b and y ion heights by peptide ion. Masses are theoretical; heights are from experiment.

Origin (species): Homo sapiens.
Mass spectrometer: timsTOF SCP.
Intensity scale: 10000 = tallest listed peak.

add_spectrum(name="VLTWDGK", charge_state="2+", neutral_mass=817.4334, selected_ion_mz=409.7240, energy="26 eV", productMz=[213.160,319.161,505.241,606.288,615.314,719.372], y=[2366,5181,3660,10000,2455,5669], annotation=["b2","y3","y4","y5","b5","y6"])

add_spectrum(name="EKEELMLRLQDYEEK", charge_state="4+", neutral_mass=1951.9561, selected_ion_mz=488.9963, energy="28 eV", productMz=[258.145,387.187,405.198,437.223,516.230,568.261,597.312,629.314,662.832,683.288,693.358,774.890,811.347,839.411,848.417,924.431], y=[5103,3931,5654,6343,5791,8345,4690,7036,10000,7520,7861,6343,5791,2690,1448,5449], annotation=["b2","b3","y3","b7 2+","b4","y4","y9 2+","b5","y10 2+","y5","b11 2+","b12 2+","y6","b13 2+","y13 2+","y7"])

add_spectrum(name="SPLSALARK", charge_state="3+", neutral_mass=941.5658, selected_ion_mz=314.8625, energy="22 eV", productMz=[298.176,323.206,374.251,428.274,487.335,558.372,645.404,758.488], y=[3389,6118,3879,492,3552,5957,10000,2842], annotation=["b3","y6 2+","y3","y8 2+","y4","y5","y6","y7"])

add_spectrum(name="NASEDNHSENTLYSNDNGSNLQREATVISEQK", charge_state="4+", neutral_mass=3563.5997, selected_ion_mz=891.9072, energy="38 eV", productMz=[352.203,491.246,549.708,580.817,600.232,644.846,656.774,703.398,830.437,887.458,1001.993,1045.509,1098.408,1127.041], y=[6548,4084,6055,6899,5986,6689,8594,6973,10000,5913,5845,8311,2394,4858], annotation=["y6 2+","y4","b10 2+","y10 2+","b11 2+","y11 2+","b12 2+","y6","y15 2+","y16 2+","y18 2+","y19 2+","b10","y20 2+"])

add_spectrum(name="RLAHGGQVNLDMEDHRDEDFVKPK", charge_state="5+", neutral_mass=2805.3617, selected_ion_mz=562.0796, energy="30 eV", productMz=[239.648,244.166,296.669,341.230,360.699,372.261,410.233,431.737,467.254,471.329,478.288,489.251,523.796,535.310,567.301,581.310,592.331,618.397,635.831,646.830,693.344,711.351,720.390,733.424,757.865,819.458,823.386,862.467,880.899,933.501,937.441,977.494], y=[973,2351,3730,3081,10000,2162,2893,3406,8623,2108,4109,2271,2568,3215,3513,5459,2433,2703,1838,2729,3188,3379,2783,2622,2649,2487,3379,1676,3054,2595,4756,297], annotation=["b4 2+","y2","b6 2+","b3","b7 2+","y3","b8 2+","y7 2+","b9 2+","y4","b4","y8 2+","b10 2+","b5","y9 2+","b11 2+","b6","y5","y10 2+","b12 2+","y11 2+","b13 2+","b7","y6","y12 2+","b8","y13 2+","y7","y14 2+","b9","y15 2+","y8"])

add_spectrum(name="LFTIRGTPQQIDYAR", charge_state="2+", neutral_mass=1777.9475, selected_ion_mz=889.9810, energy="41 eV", productMz=[261.160,409.219,631.393,789.462,990.500,1142.632,1148.569], y=[9263,10000,7896,8633,7476,4946,947], annotation=["b2","y3","b5","b7","y8","b10","y10"])

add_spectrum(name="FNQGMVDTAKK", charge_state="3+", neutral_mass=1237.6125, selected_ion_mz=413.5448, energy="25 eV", productMz=[275.208,281.663,346.245,390.177,396.718,425.229,447.199,447.293,546.279,562.320,578.239,661.388,792.428,849.450], y=[3667,7046,476,3000,5142,5049,4570,7476,6284,10000,2761,4380,2095,3713], annotation=["y2","y5 2+","y3","b3","y7 2+","y8 2+","b4","y4","y10 2+","y5","b5","y6","y7","y8"])

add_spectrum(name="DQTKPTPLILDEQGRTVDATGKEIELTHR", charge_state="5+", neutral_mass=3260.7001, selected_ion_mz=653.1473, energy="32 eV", productMz=[441.240,526.310,541.801,671.336,768.436,881.473,897.473], y=[7090,5601,10000,8438,5957,5107,1772], annotation=["b8 2+","y4","y9 2+","b6","y6","b8","b16 2+"])

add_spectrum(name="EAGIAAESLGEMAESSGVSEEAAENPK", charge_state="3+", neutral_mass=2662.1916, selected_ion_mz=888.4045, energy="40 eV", productMz=[244.166,358.208,371.193,558.288,609.286,629.325,652.802,717.323,758.368,842.425,887.411,974.443,1011.452], y=[4364,8969,5554,5315,3651,10000,7379,8092,714,5395,4443,7774,9682], annotation=["y2","y3","b4","y5","y12 2+","y6","y13 2+","y14 2+","y7","b9","y8","y9","y20 2+"])

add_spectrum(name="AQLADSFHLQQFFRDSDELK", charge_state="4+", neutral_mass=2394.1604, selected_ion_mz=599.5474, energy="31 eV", productMz=[504.266,591.298,642.815,706.844,862.427], y=[7261,10000,8286,3904,2944], annotation=["y4","y5","y10 2+","y11 2+","y7"])

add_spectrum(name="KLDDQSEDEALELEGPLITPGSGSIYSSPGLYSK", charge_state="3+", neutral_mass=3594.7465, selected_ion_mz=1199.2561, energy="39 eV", productMz=[397.208,600.299,664.366,687.307,743.849,750.372,751.398,800.896,808.370,838.430,941.949,991.017,998.492,1001.494,1049.015,1060.443,1112.081,1201.610,1244.564,1258.631,1379.669], y=[5977,4844,4341,566,6162,4214,1447,2201,6792,4717,3271,5029,5283,2957,6479,2642,6479,4465,3523,5283,10000], annotation=["y3","b5","y6","b12 2+","b13 2+","y15 2+","y7","y16 2+","b14 2+","y8","b17 2+","y20 2+","b18 2+","y9","b19 2+","b9","y22 2+","y11","b11","y12","b26 2+"])

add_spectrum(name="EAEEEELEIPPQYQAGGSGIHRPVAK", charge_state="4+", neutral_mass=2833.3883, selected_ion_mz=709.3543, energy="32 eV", productMz=[459.172,539.809,575.328,588.215,639.357,707.431,717.257,720.889,784.918,830.341,833.445,881.971,959.384,964.569,1072.468], y=[1888,9556,10000,3999,4055,4612,3000,7612,4778,7056,3555,9609,6777,3555,5112], annotation=["b4","y11 2+","y12 2+","b5","y13 2+","y6","b6","y14 2+","y15 2+","b7","y16 2+","y17 2+","b8","y9","b9"])

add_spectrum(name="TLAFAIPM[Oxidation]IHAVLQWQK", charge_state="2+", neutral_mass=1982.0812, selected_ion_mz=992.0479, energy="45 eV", productMz=[286.176,433.245,504.282,589.309,617.366,702.393,872.499], y=[9165,4907,7686,10000,7593,2500,5464], annotation=["b3","b4","b5","y4","b6","y5","y7"])